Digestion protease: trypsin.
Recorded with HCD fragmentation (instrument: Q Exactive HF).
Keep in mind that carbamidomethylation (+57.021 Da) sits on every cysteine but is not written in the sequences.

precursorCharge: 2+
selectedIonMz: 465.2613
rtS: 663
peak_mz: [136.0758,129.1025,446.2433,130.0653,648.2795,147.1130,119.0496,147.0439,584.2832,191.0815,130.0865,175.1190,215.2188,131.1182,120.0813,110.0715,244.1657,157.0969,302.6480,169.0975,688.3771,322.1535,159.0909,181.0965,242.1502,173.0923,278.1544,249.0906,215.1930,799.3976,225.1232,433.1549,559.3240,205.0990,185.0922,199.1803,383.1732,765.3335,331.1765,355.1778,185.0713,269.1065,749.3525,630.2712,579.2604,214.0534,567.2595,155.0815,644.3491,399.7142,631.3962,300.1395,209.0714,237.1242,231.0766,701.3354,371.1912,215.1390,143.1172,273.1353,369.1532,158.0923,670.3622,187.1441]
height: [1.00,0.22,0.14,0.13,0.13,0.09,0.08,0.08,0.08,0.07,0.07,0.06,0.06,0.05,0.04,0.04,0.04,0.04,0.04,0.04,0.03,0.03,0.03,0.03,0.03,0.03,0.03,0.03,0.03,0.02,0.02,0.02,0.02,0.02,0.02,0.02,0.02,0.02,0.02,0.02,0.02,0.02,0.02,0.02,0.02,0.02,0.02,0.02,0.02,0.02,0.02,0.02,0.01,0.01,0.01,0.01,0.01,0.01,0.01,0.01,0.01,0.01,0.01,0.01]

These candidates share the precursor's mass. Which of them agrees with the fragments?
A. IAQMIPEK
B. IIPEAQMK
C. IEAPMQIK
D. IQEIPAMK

D, IQEIPAMK.

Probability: 98%
Interpreted peaks: y1-H2O = 129.1025, y1-NH3 = 130.0865, y1 = 147.1130, b2-NH3 = 225.1232, b2 = 242.1502, y2 = 278.1544, b3 = 371.1912, y7-H2O(2+) = 399.7142, y4 = 446.2433, y5 = 559.3240, y6-H2O = 670.3622, y6 = 688.3771, y7-NH3 = 799.3976